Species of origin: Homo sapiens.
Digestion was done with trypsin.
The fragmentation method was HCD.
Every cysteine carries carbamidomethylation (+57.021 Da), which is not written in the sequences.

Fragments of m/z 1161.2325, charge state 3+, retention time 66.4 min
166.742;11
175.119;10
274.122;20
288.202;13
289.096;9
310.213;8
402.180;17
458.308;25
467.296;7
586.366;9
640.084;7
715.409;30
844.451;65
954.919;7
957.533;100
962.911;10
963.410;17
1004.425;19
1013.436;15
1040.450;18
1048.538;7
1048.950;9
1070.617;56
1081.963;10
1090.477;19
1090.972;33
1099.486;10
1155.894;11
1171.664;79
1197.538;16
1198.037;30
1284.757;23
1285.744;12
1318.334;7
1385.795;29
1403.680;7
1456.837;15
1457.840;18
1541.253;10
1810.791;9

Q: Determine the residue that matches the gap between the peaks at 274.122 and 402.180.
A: The observed gap, 128.058, agrees with the residue mass of glutamine (Q), 128.059.

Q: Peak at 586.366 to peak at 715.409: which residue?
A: Subtraction gives 129.043, which matches the residue mass of glutamine (Q) with deamidation (129.043).

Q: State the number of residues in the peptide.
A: Number of residues: 31.

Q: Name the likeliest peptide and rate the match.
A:
- LCQPEGIHICDGTEAENTATLTLLEQ(deam)QGLIR (probable)
- LCQPEGIHICDGTEAENTATLTLLEQQ(deam)GLIR (unlikely)

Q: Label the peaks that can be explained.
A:
175.12 → y(1)
288.20 → y(2)
458.31 → y(4)
586.37 → y(5)
715.41 → y(6)
844.45 → y(7)
957.53 → y(8)
1070.62 → y(9)
1171.66 → y(10)
1284.76 → y(11)
1385.80 → y(12)
1456.84 → y(13)
274.12 → b(2)
402.18 → b(3)
1810.79 → b(16)
962.91 → b(17)^2+
1013.44 → b(18)^2+
1048.95 → b(19)^2+
1099.49 → b(20)^2+
1004.43 → b(18)-18^2+
1040.45 → b(19)-17^2+
1090.48 → b(20)-18^2+
1090.97 → b(20)-17^2+
1197.54 → b(22)-18^2+
1198.04 → b(22)-17^2+
289.10 → internal CQ
963.41 → b(17)^2+ M+1
1457.84 → y(13) M+1

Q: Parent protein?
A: Phosphoenolpyruvate carboxykinase [GTP], mitochondrial (PCK2, Q16822), residues 54 to 84.

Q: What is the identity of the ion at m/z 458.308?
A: Assignment for m/z 458.308: y(4), i.e. the last 4 residues (GLIR), charge 1+.